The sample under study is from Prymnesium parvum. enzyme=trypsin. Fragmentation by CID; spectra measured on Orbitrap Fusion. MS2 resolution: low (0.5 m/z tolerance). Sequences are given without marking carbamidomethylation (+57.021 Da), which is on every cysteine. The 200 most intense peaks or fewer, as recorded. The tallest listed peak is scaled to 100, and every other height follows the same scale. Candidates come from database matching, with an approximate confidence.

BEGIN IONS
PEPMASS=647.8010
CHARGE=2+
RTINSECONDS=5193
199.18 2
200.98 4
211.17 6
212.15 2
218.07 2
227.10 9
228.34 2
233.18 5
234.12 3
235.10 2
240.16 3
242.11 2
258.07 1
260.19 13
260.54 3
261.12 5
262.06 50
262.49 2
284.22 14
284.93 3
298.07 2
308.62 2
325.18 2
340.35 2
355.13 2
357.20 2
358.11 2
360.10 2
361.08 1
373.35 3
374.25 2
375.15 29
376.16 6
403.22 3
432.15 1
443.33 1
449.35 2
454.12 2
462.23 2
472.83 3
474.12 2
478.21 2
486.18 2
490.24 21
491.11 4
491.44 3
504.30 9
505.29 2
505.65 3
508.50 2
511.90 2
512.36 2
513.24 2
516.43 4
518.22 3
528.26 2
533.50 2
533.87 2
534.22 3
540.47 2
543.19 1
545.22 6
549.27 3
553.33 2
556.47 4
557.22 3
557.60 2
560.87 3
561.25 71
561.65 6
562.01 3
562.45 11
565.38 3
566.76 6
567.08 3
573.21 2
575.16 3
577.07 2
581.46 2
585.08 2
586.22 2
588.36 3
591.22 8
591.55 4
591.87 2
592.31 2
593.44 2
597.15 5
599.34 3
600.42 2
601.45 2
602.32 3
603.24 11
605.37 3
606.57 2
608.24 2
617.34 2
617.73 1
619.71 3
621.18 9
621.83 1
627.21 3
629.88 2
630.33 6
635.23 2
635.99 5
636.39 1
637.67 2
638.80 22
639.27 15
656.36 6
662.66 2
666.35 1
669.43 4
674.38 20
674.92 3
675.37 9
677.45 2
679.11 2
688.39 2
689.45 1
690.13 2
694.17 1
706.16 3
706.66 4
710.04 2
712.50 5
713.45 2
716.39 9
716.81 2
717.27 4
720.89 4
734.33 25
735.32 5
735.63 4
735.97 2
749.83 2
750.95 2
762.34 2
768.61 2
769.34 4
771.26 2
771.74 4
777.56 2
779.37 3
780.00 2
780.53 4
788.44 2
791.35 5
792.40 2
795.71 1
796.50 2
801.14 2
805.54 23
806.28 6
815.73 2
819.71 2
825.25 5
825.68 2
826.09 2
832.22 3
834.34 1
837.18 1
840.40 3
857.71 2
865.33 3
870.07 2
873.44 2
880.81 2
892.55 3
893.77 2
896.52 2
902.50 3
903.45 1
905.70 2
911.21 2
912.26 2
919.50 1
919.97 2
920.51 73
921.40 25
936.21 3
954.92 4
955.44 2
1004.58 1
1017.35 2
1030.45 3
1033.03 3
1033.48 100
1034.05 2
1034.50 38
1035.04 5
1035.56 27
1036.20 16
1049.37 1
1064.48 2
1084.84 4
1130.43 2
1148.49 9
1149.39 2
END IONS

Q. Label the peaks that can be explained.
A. 260.19 y2+, 262.06 b2+, 375.15 b3+ or y3+, 490.24 b4+, 491.11 b4+ 13C, 504.30 y4+, 505.29 y4+ 13C, 561.25 y5+, 603.24 b5-H2O+, 621.18 b5+, 638.80 parent-H2O++, 656.36 y6-H2O+, 674.38 y6+, 716.39 b6-H2O+, 734.33 b6+, 735.32 b6+ 13C, 791.35 b7+, 792.40 b7+ 13C, 805.54 y7+, 920.51 y8+, 921.40 y8+ 13C, 1033.48 y9+, 1148.49 b10+, 1149.39 b10+ 13C

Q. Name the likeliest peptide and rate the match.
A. {"TCLDMLGEDLK": 0.99}